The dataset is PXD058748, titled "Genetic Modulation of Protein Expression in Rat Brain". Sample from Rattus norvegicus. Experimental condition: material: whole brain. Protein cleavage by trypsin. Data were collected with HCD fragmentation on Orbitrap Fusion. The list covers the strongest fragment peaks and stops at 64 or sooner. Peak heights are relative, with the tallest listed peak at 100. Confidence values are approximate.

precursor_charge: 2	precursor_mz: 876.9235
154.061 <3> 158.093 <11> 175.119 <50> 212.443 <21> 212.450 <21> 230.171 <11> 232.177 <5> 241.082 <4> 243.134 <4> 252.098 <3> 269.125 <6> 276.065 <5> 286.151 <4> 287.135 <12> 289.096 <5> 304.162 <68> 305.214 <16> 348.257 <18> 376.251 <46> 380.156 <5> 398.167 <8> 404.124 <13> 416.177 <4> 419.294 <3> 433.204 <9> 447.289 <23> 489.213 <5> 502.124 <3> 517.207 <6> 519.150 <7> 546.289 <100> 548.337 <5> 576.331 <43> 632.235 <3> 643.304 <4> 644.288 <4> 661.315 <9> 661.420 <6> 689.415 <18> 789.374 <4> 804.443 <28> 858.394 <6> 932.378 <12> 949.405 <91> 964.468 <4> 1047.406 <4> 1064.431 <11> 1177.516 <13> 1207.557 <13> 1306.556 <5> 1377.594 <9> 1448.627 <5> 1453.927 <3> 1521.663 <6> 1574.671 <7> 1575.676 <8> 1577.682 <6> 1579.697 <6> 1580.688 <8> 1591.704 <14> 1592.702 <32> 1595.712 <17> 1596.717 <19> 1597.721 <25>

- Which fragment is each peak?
  y1-NH3 158.093 | y1 175.119 | internal EI 243.134 | internal DC[+57.0215] 276.065 | y2-H2O 286.151 | y2-NH3 287.135 | internal C[+57.0215]Q 289.096 | y2 304.162 | whole tag 305.214 | a1 348.257 | b1 376.251 | internal DC[+57.0215]Q 404.124 | y3-NH3 416.177 | a2 419.294 | y3 433.204 | b2 447.289 | internal IDC[+57.0215]Q 517.207 | internal DC[+57.0215]QD 519.150 | y4 546.289 | a3 548.337 | b3 576.331 | y5-H2O 643.304 | y5-NH3 644.288 | y5 661.315 | a4 661.420 | b4 689.415 | y6 789.374 | b5 804.443 | y7-NH3 932.378 | y7 949.405 | b6 964.468 | y8-NH3 1047.406 | y8 1064.431 | y9 1177.516 | b8 1207.557 | y10 1306.556 | y11 1377.594

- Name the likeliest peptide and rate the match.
  [+304.2071]-AAEIDC[+57.0215]QDIEER 0.99

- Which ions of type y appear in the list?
  y1, y2, y3, y4, y5, y6, y7, y8, y9, y10 and y11.

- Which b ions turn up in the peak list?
  b1, b2, b3, b4, b5, b6 and b8.